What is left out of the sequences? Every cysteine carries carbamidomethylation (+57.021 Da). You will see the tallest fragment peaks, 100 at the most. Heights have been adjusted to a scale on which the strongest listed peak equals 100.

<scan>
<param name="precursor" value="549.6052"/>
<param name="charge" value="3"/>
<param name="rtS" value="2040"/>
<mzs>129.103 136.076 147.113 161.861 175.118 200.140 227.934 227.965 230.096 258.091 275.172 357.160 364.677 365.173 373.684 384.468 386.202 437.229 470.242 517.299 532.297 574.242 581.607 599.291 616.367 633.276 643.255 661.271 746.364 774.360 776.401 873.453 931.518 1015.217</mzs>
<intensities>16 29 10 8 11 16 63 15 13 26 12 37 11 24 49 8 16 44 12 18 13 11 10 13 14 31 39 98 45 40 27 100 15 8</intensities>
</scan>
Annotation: 147.113 y1; 275.172 y2; 517.299 y4; 616.367 y5; 776.401 y6; 873.453 y7; 437.229 y7 2+; 574.242 b5; 661.271 b6; 774.360 b7; 129.103 y1-H2O; 386.202 y3-H2O; 633.276 a6; 746.364 a7; 230.096 internal PC-CO; 258.091 internal PC; 357.160 internal PCV; 470.242 internal LPCV; 599.291 internal PCVLE
First choice: MDRGNSLPCVLEQK (prob. 0.99)
PTMs: only the fixed ones
Chemical formula: C67H115N21O23S2
Calculated mass: 1645.7916 Da
Precursor mass error: +1.3 ppm
Share of listed intensity explained: 65%
Source protein: Dematin (Dmtn, Q9WV69)
Measured neutral mass: 1645.794 Da
Order not shown by the fragments: M1-N5, L11-E12

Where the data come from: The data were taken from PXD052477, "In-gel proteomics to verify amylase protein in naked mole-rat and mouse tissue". The study covers Mus musculus and Heterocephalus glaber. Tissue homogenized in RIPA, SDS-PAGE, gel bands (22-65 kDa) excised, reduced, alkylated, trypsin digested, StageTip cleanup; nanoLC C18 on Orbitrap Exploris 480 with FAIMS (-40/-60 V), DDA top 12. Recorded for this sample: extract: in-gel tryptic digest. Proteolysis: trypsin. MS instrument: Orbitrap Exploris 480 | fragmentation: HCD.